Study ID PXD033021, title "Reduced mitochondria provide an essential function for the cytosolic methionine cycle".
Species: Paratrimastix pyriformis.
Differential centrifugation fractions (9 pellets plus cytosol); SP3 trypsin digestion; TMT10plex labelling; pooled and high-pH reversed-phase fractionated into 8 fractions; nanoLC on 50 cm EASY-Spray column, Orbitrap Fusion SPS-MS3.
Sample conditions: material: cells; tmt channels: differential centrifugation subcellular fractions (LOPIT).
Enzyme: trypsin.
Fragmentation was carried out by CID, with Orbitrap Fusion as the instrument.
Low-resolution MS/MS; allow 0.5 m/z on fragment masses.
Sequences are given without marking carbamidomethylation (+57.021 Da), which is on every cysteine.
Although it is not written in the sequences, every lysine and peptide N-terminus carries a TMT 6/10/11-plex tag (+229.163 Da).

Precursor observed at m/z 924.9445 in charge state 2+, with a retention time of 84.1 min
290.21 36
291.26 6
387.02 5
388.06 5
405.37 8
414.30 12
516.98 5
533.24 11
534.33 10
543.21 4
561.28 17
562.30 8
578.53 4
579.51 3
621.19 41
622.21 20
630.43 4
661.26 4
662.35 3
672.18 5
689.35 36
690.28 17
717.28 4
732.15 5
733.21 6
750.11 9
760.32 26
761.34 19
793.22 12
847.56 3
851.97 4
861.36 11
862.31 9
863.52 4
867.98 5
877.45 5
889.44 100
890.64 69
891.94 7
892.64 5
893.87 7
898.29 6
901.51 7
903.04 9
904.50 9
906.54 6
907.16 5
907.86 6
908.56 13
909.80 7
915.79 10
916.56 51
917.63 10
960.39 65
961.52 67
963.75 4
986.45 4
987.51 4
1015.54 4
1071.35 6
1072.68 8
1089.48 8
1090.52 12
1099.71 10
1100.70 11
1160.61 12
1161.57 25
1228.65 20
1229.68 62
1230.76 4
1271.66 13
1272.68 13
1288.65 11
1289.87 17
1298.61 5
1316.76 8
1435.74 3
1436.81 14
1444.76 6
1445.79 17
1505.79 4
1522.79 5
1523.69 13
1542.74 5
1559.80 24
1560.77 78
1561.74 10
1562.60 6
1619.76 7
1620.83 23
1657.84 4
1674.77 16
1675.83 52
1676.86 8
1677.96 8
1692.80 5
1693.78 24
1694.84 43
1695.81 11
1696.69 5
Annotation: 290.21 [y2 +DR] | 621.19 [y5 +SED] | 960.39 [y8 +PIE] | 1089.48 [y9 +E] | 1160.61 [y10 +A] | 1288.65 [y11 +Q] | 1435.74 [y12 +F] | 1522.79 [y13 +S] | 414.30 [b2 +PS] | 561.28 [b3 +F] | 689.35 [b4 +Q] | 760.32 [b5 +A] | 889.44 [b6 +E] | 986.45 [b7 +P] | 1099.71 [b8 +I] | 1228.65 [b9 +E] | 1444.76 [b11 +SE] | 1559.80 [b12 +D] | 1674.77 [b13 +D] | 733.21 [y6-NH3] | 1071.35 [y9-H2O] | 543.21 [b3-H2O] | 1298.61 [b10-NH3] | 1542.74 [b12-NH3] | 1657.84 [b13-NH3] | 533.24 [a3] | 861.36 [a6] | 915.79 [precursor-H2O++] | 562.30 [b3 M+1] | 622.21 [y5 M+1] | 690.28 [b4 M+1]
Likeliest peptide: PSFQAEPIESEDDR, confident
Theoretical neutral mass: 1847.8740 Da
Error: +0.2 ppm
Bonds covered: 12 of 13
Observed mass: 1847.874 Da
Order not shown by the fragments: S10-E11